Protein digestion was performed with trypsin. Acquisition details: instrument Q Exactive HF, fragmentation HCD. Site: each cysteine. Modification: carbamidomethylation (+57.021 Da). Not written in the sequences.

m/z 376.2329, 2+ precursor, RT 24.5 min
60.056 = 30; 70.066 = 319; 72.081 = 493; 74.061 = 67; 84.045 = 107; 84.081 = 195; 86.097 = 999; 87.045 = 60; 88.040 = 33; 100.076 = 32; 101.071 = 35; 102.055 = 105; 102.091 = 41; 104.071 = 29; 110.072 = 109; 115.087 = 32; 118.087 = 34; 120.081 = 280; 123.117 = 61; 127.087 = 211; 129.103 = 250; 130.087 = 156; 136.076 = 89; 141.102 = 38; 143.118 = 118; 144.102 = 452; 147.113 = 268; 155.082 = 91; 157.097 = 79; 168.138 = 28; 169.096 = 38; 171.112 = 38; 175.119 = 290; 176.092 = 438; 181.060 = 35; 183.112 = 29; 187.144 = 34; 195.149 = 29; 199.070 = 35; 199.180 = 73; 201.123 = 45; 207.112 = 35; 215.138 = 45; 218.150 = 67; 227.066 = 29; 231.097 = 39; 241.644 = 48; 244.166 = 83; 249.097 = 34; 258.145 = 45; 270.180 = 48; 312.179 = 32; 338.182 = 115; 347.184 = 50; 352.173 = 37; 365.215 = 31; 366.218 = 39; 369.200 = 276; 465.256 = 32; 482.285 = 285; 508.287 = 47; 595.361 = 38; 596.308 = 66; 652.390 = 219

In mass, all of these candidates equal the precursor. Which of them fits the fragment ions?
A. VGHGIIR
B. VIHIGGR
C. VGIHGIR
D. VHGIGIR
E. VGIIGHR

Best fit: E
Ion types: b and y; matched: 5 for A, 2 for B, 7 for C, 2 for D and 9 for E.

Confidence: 0.99
Annotation: immonium V = 72.081 | immonium L/I = 86.097 | immonium H = 110.072 | a2 = 129.103 | internal GI-CO = 143.118 | b2 = 157.097 | internal GI = 171.112 | y1 = 175.119 | y4++ = 241.644 | b3 = 270.180 | y2 = 312.179 | y3-NH3 = 352.173 | y3 = 369.200 | y4-NH3 = 465.256 | y4 = 482.285 | y5 = 595.361 | y6 = 652.390